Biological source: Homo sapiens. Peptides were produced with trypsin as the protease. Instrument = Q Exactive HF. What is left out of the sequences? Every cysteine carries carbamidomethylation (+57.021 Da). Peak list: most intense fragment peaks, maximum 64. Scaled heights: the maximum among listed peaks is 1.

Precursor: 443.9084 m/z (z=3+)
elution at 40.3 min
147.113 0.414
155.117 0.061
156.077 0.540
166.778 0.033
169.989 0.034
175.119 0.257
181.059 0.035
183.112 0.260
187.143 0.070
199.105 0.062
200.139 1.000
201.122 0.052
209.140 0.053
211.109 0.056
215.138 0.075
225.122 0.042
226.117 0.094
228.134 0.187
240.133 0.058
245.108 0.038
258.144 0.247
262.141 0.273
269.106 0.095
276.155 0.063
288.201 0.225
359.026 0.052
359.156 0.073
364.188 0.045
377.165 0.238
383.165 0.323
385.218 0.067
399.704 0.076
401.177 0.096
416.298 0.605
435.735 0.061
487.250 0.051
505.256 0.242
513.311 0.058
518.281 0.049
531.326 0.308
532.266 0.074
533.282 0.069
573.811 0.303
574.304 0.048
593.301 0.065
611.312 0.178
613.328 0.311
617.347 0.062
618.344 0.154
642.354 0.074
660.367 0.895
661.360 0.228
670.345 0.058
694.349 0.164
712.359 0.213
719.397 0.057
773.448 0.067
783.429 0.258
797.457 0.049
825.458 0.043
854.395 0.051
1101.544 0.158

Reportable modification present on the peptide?
No, none to report.

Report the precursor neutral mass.
The calculation (m/z − 1.00728) × 3 returns 1328.703 Da.

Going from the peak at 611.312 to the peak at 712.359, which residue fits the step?
The observed gap, 101.047, agrees with the residue mass of threonine (T), 101.048.

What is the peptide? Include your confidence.
EDRPITIKDDK, 0.90

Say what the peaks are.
{"147.11": "y1", "383.17": "b3-H2O", "262.14": "y2", "505.26": "y4", "377.17": "y3", "712.36": "b6", "611.31": "b5", "694.35": "b6-H2O", "618.34": "y5", "401.18": "b3", "359.16": "y3-H2O", "593.30": "b5-H2O", "719.40": "y6", "487.25": "y4-H2O", "245.11": "y2-NH3"}

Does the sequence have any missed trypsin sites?
Yes: after K8 (1 in all).

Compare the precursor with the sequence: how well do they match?
By calculation the m/z is 443.9051, which means an error of +7.3 ppm.

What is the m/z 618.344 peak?
The ion at m/z 618.344 is y5, corresponding to the last 5 residues (IKDDK), charge 1+.